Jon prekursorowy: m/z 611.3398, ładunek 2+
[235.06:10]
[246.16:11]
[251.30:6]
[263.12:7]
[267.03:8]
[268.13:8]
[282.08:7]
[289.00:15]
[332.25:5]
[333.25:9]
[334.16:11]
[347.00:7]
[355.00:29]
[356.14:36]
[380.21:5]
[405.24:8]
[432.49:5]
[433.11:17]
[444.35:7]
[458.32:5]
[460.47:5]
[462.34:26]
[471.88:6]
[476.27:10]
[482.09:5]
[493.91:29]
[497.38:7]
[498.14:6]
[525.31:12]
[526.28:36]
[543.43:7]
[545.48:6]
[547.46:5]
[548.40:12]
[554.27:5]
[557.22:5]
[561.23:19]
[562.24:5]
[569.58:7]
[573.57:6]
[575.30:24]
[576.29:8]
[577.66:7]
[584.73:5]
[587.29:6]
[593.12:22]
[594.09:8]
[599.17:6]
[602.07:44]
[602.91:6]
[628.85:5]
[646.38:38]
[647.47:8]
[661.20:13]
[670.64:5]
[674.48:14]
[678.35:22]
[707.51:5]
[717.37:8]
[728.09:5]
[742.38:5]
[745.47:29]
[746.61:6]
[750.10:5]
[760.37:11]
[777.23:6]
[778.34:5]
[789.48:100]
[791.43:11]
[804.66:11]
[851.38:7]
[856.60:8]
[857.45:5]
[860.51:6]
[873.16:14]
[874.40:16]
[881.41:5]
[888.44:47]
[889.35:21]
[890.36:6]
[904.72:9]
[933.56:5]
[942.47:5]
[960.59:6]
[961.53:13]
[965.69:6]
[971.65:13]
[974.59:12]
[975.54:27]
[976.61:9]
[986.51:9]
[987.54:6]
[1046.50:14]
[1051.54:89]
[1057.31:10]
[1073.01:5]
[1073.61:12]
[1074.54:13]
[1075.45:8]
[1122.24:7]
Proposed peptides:
- VAYVDIVESVK [firm, 99%]
PTMs: none
Molecular formula: C56H92N12O18
Theoretical neutral mass: 1220.6653 Da
Error: -0.2 ppm
Matched intensity: 37%
Bonds covered: 8 of 10
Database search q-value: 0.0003
Residues whose order the peaks leave open: V1-A2, V10-K11
Fragment assignments: 246.16 (y2), 333.25 (y3), 462.34 (y4), 561.23 (y5), 674.48 (y6), 789.48 (y7), 888.44 (y8), 1051.54 (y9), 526.28 (y9 2+), 334.16 (b3), 433.11 (b4), 548.40 (b5), 661.20 (b6), 760.37 (b7), 742.38 (b7-H2O), 405.24 (a4), 602.07 (prec-H2O 2+), 562.24 (y5 isotope)

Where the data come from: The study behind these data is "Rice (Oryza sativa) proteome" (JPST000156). Sample species: Oryza sativa. The sample: material: undifferentiated cultured cells; extract: tryptic digest. Protein cleavage by trypsin. The mass spectrometer was LTQ Orbitrap. Fragment m/z values are accurate only to about 0.5.